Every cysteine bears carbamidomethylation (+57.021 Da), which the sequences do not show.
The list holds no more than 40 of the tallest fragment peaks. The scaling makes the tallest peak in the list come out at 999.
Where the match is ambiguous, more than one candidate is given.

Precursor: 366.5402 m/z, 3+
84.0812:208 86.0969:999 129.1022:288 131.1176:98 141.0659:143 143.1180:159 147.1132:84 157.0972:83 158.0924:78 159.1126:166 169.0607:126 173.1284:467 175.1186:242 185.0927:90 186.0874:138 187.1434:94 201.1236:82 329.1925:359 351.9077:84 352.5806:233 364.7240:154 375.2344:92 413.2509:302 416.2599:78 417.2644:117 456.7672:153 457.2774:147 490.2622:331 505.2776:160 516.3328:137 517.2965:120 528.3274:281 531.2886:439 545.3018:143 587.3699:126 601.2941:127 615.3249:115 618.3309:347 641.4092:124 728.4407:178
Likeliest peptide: ANSPSLAKPGR (confidence 0.99)
Mods: none; Formula: C46H80N16O15; Neutral mass: 1096.599 Da
Interpreted peaks: 175.1186 is y1, 329.1925 is y3, 528.3274 is y5, 641.4092 is y6, 728.4407 is y7, 364.7240 is y7++, 413.2509 is y8++, 456.7672 is y9++, 186.0874 is b2, 505.2776 is y10-NH3++, 169.0607 is b2-NH3, 158.0924 is a2, 157.0972 is int(SP-CO), 173.1284 is int(SL-CO), 185.0927 is int(SP), 201.1236 is int(SL), 84.0812 is immonium K-NH3, 86.0969 is immonium L/I

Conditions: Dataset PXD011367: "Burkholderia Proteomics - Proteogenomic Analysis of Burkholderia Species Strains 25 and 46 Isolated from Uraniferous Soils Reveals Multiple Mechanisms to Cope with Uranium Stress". Organism: Burkholderia sp. H5.7(2011). Experimental condition: strain: SRS-46; genome: SAMN08567954; material: cells; treatment: untreated (no uranium); dose: 0 µM uranium; time: 1 day; medium: 4 M medium with 0.04% yeast extract. Enzyme: trypsin. Source instrument: Q Exactive.